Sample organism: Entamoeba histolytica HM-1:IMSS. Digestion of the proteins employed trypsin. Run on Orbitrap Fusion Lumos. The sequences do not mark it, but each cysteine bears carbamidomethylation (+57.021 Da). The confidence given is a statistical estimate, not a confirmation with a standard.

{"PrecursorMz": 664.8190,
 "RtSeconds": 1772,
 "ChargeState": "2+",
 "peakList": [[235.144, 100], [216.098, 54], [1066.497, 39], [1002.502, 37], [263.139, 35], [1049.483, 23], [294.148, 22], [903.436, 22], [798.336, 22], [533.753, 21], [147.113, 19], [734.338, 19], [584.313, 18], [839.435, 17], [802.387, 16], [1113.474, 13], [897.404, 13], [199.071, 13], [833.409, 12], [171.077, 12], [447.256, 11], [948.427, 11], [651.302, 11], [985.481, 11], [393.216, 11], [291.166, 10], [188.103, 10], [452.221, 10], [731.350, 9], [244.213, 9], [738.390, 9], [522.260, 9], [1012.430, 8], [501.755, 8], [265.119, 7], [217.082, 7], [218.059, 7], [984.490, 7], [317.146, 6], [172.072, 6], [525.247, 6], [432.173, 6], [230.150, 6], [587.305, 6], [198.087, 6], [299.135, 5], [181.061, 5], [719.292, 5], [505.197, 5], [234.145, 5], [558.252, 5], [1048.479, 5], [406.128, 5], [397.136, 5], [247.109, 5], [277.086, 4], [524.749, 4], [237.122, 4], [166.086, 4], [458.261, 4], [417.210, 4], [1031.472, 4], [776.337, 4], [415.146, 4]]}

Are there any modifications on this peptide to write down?
Yes, record oxidation on M6.

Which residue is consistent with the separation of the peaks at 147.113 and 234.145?
The difference is 87.032, which corresponds to serine (S), residue mass 87.032.

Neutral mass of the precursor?
The m/z less the proton mass (1.00728), all multiplied by 2, is 1327.623 Da.

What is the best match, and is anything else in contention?
YVYTAM[+15.9949]HGVGSK
Match probability: 0.99
Runners-up: none found

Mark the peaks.
147.113 y1, 234.145 y2, 235.144 a2, 237.122 YT-CO internal, 247.109 YT-H2O internal, 263.139 b2, 265.119 YT internal, 291.166 y3, 447.256 y5, 452.221 y9++, 501.755 y10-CH4SO++, 524.749 y10-H2O++, 533.753 y10++, 584.313 y6, 731.350 y7, 738.390 y8-CH4SO, 802.387 y8, 839.435 y9-CH4SO, 903.436 y9, 1002.502 y10-CH4SO, 1048.479 y10-H2O, 1066.497 y10
Apparently also in the isolation window: TNTDVM[+15.9949]EEVM[+15.9949]K, charge 2, m/z 664.79; its peaks: 216.098 b2, 294.148 y2, 317.146 b3, 393.216 y3, 432.173 b4, 522.260 y4, 651.302 y5, 798.336 y6, 897.404 y7, 1012.430 y8, 1113.474 y9